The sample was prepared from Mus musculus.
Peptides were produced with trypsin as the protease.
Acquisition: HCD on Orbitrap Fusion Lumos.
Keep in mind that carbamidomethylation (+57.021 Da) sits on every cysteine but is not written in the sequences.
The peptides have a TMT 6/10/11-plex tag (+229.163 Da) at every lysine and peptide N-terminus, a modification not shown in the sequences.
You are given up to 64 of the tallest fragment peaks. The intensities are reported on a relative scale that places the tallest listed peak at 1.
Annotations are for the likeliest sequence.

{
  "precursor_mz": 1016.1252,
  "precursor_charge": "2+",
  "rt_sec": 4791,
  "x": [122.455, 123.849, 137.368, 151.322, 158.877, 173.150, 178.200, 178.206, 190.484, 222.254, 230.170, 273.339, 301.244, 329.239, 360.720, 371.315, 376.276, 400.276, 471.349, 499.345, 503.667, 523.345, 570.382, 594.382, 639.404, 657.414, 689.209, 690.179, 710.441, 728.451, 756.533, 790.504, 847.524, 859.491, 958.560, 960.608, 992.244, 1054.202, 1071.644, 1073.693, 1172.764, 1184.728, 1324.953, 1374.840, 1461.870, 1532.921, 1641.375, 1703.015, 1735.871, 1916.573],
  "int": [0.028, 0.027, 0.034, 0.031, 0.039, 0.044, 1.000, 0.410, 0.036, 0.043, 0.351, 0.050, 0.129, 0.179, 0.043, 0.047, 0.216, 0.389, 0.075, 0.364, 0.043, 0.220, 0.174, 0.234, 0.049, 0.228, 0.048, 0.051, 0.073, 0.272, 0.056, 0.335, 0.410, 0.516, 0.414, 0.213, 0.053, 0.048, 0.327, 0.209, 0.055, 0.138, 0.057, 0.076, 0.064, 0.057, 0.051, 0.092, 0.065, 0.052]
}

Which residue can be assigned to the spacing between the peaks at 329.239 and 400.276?
Observed 71.037, residue mass 71.037, matched to alanine (A).

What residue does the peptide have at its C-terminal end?
K, lysine.

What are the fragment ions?
230.170 intact tag, 301.244 a(1), 329.239 b(1), 376.276 y(1), 400.276 b(2), 471.349 a(3), 499.345 b(3), 523.345 y(2), 570.382 b(4), 594.382 y(3), 639.404 b(5)-H2O, 657.414 b(5), 710.441 b(6)-H2O, 728.451 b(6), 790.504 y(5), 847.524 y(6), 859.491 b(7), 958.560 b(8), 960.608 y(7), 1071.644 b(9), 1073.693 y(8), 1172.764 y(9), 1184.728 b(10), 1374.840 y(11), 1461.870 y(12), 1532.921 y(13), 1703.015 y(15)

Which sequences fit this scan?
* VAVASAMVLLGPVAFK, firm, 99%